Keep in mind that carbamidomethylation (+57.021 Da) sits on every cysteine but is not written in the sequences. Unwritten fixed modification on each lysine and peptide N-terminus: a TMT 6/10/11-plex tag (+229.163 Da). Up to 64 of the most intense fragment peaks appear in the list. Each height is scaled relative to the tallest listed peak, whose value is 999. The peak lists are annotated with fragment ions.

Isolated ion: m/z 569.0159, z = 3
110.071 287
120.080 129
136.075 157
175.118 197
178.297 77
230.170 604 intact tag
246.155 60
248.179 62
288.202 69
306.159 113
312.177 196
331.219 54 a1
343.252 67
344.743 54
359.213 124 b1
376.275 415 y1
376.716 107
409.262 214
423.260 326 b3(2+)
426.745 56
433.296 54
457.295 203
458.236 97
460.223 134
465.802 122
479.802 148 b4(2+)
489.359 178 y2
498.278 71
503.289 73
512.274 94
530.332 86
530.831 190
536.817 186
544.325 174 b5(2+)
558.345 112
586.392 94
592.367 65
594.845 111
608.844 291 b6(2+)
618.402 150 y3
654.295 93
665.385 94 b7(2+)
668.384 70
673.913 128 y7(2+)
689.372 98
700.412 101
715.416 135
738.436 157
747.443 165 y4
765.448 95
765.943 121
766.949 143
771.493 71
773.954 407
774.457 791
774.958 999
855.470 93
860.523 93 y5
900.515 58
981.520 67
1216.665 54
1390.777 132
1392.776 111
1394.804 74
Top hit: EKEIEELK
Reliability: highly likely
Could also be: none close
Mods: only the fixed ones
Elemental formula: C68[13C]12H136N13[15N]3O23
Precursor mass error: -1.1 ppm
Explained intensity: 28%
Cleavages seen: 6 of 7
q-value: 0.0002
Order taken from the database: K2-E3

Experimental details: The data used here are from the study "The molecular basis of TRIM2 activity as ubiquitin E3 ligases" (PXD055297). The study's record names Homo sapiens and Mus musculus. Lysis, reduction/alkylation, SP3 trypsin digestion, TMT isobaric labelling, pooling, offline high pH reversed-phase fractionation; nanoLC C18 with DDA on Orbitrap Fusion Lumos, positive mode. Recorded for this sample: method: TMT isobaric labelling, high pH reversed-phase fractionation, nanoLC-MS/MS DDA; fraction: fraction 10. Protease used: trypsin. Fragmentation | HCD.